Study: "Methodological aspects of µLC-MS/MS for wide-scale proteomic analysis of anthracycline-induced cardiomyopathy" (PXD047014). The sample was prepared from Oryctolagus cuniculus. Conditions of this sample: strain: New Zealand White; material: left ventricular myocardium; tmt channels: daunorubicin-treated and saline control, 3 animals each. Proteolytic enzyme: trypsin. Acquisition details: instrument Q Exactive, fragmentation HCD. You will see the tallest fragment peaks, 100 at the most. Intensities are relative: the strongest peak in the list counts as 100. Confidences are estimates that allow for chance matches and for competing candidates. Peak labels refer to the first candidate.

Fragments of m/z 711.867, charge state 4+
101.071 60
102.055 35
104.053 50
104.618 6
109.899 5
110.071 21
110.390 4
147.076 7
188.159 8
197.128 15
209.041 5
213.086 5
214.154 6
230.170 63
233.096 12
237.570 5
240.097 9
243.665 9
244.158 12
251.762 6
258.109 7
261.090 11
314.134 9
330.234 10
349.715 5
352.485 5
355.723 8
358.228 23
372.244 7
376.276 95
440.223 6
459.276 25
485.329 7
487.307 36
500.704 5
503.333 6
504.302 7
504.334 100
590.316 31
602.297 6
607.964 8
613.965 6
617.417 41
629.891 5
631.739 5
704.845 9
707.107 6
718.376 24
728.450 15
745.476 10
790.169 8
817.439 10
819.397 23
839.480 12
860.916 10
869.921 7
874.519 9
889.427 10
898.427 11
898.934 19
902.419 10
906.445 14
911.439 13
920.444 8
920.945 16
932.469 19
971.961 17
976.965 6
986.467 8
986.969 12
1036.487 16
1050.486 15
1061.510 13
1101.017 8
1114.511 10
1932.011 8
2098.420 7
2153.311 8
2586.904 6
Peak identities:
mz,ion
376.276,y1 +K(+229.16)
504.334,y2 +Q
617.417,y3 +L
745.476,y4 +Q
874.519,y5 +E
358.228,b1 +(+229.16)-Q
459.276,b2 +T
590.316,b3 +M
718.376,b4 +Q
817.439,b5 +V
932.469,b6 +D
1061.510,b7 +E
819.397,b12++
869.921,b13++ +T
920.444,b14++ +T
613.965,b14+++
1050.486,b16++ +ME
1114.511,b17++ +Q
487.307,y2-NH3
244.158,y2-NH3++
728.450,y4-NH3
704.845,b10-NH3++
860.916,b13-H2O++
911.439,b14-H2O++
976.965,b15-H2O++
330.234,a1
213.086,int PD
233.096,int TM
240.097,int EQ-H2O
258.109,int EQ
261.090,int ME
314.134,int PDT
440.223,int ARPD
101.071,immonium Q
102.055,immonium E
104.053,immonium M
110.071,immonium H
230.170,whole tag
920.945,b14++ M+1
Proposed sequence: (+229.16)-QTMQVDEHARPDTTMEQLQK(+229.16)
Confidence: 0.99
Lower-ranked matches: none
Monoisotopic mass: 2843.4312 Da
Explained intensity: 73%
Backbone bonds with an ion: 15 of 19
Source protein: Acetyl-CoA acyltransferase 2 (ACAA2, A0A5F9C1N1)
Taxon: Oryctolagus cuniculus
Precursor neutral mass: 2843.439 Da